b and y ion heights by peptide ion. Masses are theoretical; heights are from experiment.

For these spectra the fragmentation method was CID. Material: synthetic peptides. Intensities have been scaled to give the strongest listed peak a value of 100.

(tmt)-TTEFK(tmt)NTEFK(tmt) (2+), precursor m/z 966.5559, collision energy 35
331.218 8 b1; 376.276 38 y1; 432.266 13 b2; 523.344 100 y2; 533.321 17 b5 2+;
561.308 48 b3; 590.342 4 b6 2+; 612.871 22 y6 2+; 640.866 9 b7 2+; 652.387 22 y3;
686.405 84 y7 2+; 705.387 55 b8 2+; 708.377 20 b4; 750.927 22 y8 2+; 753.434 37 y4;
778.922 38 b9 2+; 801.451 65 y9 2+; 867.477 81 y5; 1065.635 47 b5; 1179.677 39 b6;
1224.735 41 y6; 1280.725 14 b7; 1371.804 48 y7; 1409.768 70 b8; 1500.846 13 y8;
1556.836 30 b9; 1601.894 22 y9

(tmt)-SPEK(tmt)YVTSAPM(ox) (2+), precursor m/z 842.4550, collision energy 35
263.106 9 y2; 317.202 3 b1; 532.313 2 b5 2+; 543.298 3 b3; 581.847 10 b6 2+;
632.371 11 b7 2+; 675.887 31 b8 2+; 684.358 1 y10 2+; 711.406 100 b9 2+; 759.932 6 b10 2+;
900.555 2 b4; 1063.619 2 b5; 1141.612 3 y8; 1162.687 9 b6; 1263.735 6 b7;
1350.767 5 b8; 1367.708 4 y10; 1421.804 30 b9

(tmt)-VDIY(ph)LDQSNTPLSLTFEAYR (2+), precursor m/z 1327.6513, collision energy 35
409.219 5 y3; 444.266 21 b2; 538.262 4 y4; 557.350 13 b3; 598.819 1 y10 2+;
649.343 3 y11 2+; 685.330 5 y5; 706.364 2 y12 2+; 786.378 24 y6; 800.379 11 b4;
813.910 4 y14 2+; 871.423 2 y15 2+; 899.462 16 y7; 913.463 11 b5; 986.494 40 y8;
1028.490 75 b6; 1049.480 8 y17 2+; 1099.578 9 y9; 1106.022 3 y18 2+; 1156.549 22 b7;
1163.536 14 y19 2+; 1196.631 62 y10; 1243.581 16 b8; 1297.679 100 y11; 1357.624 16 b9;
1411.722 17 y12; 1458.672 14 b10; 1498.754 7 y13; 1555.724 3 b11; 1626.812 48 y14;
1668.808 8 b12; 1741.839 15 y15; 1854.923 5 y16; 1868.924 2 b14; 1969.972 3 b15

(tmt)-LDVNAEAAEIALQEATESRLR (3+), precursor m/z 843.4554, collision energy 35
266.172 7 y4 2+; 288.203 4 y2; 343.254 12 b1; 381.217 1 y6 2+; 416.735 21 y7 2+;
444.304 3 y3; 458.281 72 b2; 481.257 4 y8 2+; 531.336 24 y4; 545.286 4 y9 2+;
557.350 16 b3; 601.828 4 y10 2+; 637.347 9 y11 2+; 660.379 3 y5; 671.393 31 b4;
693.889 54 y12 2+; 742.430 31 b5; 758.410 6 y13 2+; 761.426 6 y6; 793.928 7 y14 2+;
829.447 46 y15 2+; 832.464 7 y7; 871.472 49 b6; 893.968 10 y16 2+; 929.487 10 y17 2+;
942.509 34 b7; 961.506 7 y8; 986.508 43 y18 2+; 1013.547 22 b8; 1036.043 97 y19 2+;
1089.565 10 y9; 1093.556 100 y20 2+; 1121.082 25 b19 2+; 1142.589 61 b9; 1177.624 39 b20 2+;
1202.649 7 y10; 1255.673 21 b10; 1273.686 6 y11; 1326.710 21 b11; 1386.770 3 y12;
1439.794 13 b12; 1567.853 3 b13; 1696.896 7 b14; 1767.933 1 b15; 1998.023 4 b17

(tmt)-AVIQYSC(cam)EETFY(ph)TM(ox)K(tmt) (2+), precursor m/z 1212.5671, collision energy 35
376.276 3 y1; 400.276 5 b2; 513.360 8 b3; 624.359 2 y3; 641.418 11 b4;
804.482 13 b5; 867.388 3 y4; 891.514 6 b6; 892.362 2 y11 2+; 1014.457 4 y5;
1051.544 8 b7; 1062.467 1 y14 2+; 1115.505 9 y6; 1180.587 100 b8; 1309.630 9 b9;
1410.677 3 b10; 1557.746 4 b11; 1620.652 6 y10; 1783.716 5 y11; 1800.775 2 b12

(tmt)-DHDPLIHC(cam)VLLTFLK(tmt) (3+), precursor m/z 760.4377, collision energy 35
345.197 7 b1; 347.672 2 b4 2+; 376.276 37 y1; 404.214 4 b5 2+; 460.756 2 b6 2+;
482.256 3 b2; 489.360 58 y2; 529.285 22 b7 2+; 597.283 92 b3; 609.300 28 b8 2+;
611.875 1 y8 2+; 636.428 58 y3; 658.835 54 b9 2+; 680.405 21 y9 2+; 694.336 2 b4;
715.377 87 b10 2+; 736.947 8 y10 2+; 737.476 78 y4; 771.919 55 b11 2+; 793.489 1 y11 2+;
807.420 8 b5; 822.443 24 b12 2+; 842.015 100 y12 2+; 850.560 44 y5; 895.977 24 b13 2+;
899.529 3 y13 2+; 920.504 38 b6; 952.519 47 b14 2+; 963.644 36 y6; 968.058 8 y14 2+;
1057.563 7 b7; 1062.712 18 y7; 1222.743 11 y8; 1359.802 2 y9

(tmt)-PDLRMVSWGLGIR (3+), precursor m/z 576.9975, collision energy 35
356.221 1 b4 2+; 442.250 38 b2; 515.330 2 y5; 555.334 3 b3; 636.342 2 b9 2+;
644.371 100 y11 2+; 692.884 2 b10 2+; 701.409 1 y6; 721.395 5 b11 2+; 777.937 3 b12 2+;
788.441 3 y7; 1018.550 1 y9

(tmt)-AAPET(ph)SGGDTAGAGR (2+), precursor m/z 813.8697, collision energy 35
301.207 25 b1; 303.178 1 y3; 352.670 2 y8 2+; 360.199 6 y4; 372.244 54 b2;
381.180 2 y9 2+; 431.236 7 y5; 469.297 3 b3; 515.203 3 y11 2+; 532.284 100 y6;
579.725 7 y12 2+; 598.340 18 b4; 628.251 3 y13 2+; 647.311 4 y7; 663.770 4 y14 2+;
704.332 8 y8; 761.354 16 y9; 779.354 4 b5; 848.386 98 y10; 866.386 2 b6;
923.407 4 b7; 980.429 3 b8; 1029.400 5 y11; 1095.456 37 b9; 1158.442 20 y12;
1255.495 36 y13; 1267.541 2 b11; 1324.562 1 b12; 1326.532 9 y14; 1395.599 2 b13;
1452.620 5 b14